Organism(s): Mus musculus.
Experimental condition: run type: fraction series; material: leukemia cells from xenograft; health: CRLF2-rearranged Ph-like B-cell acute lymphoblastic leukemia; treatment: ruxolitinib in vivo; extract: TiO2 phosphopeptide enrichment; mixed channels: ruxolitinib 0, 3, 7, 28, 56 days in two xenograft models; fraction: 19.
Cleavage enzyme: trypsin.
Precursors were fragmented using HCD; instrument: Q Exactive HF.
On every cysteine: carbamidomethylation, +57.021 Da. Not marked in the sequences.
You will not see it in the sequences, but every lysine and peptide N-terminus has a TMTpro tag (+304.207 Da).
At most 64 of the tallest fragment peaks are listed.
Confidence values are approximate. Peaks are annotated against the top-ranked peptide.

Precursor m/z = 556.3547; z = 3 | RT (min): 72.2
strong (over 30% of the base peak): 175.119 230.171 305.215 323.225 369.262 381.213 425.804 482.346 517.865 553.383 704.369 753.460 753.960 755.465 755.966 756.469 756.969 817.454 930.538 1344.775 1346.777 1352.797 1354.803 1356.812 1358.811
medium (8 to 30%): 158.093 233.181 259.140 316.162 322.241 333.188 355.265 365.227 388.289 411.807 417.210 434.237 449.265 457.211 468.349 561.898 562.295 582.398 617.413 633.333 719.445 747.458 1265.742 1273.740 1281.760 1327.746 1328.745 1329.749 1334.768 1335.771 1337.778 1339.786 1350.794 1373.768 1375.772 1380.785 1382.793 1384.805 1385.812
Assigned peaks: {"y1 +R": 175.119, "y3 +GT": 333.188, "y4 +T": 434.237, "y5 +Q": 562.295, "y6 +A": 633.333, "y7 +A": 704.369, "y8 +I": 817.454, "y9 +L": 930.538, "b1(2+) +K": 369.262, "b2(2+) +L": 425.804, "b3(2+) +I": 482.346, "b4(2+) +A": 517.865, "b5(2+) +A": 553.383, "b6(2+) +Q": 617.413, "y1-17": 158.093, "y2-17": 259.140, "y3-17": 316.162, "y4-17": 417.210, "cleaved tag": 305.215}
Candidate sequences: {"KLIAAQTGTR": "99%"}
Modifications: only the fixed ones
Formula: C61[13C]14H133N17[15N]4O20
Calculated monoisotopic mass: 1666.0387 Da
Precursor mass error: +2.1 ppm
Bond coverage: 8 of 9
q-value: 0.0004
Precursor neutral mass: 1666.042 Da